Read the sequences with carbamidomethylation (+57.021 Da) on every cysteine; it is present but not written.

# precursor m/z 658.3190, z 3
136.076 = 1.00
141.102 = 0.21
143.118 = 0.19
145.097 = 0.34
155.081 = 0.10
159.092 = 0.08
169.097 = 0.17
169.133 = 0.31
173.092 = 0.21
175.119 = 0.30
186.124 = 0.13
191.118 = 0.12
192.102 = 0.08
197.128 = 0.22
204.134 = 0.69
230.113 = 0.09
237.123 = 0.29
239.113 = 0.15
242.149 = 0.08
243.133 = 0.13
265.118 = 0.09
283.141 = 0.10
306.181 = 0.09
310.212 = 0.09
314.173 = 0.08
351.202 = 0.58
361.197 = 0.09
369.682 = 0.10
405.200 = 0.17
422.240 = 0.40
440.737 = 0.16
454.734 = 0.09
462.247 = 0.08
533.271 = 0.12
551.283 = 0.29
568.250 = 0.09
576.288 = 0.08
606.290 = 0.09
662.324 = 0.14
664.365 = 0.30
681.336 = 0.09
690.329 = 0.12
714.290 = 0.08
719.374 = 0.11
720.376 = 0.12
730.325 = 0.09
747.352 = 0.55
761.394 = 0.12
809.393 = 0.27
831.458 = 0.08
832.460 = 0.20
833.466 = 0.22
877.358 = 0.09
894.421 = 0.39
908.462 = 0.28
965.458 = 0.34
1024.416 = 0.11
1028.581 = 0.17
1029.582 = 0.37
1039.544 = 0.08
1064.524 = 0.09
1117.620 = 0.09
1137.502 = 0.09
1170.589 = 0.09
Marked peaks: none
First choice: none found
Observed mass: 1971.935 Da

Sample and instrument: Taxon: Escherichia coli. Cleavage enzyme: trypsin. How were the spectra acquired? On Q Exactive, using HCD.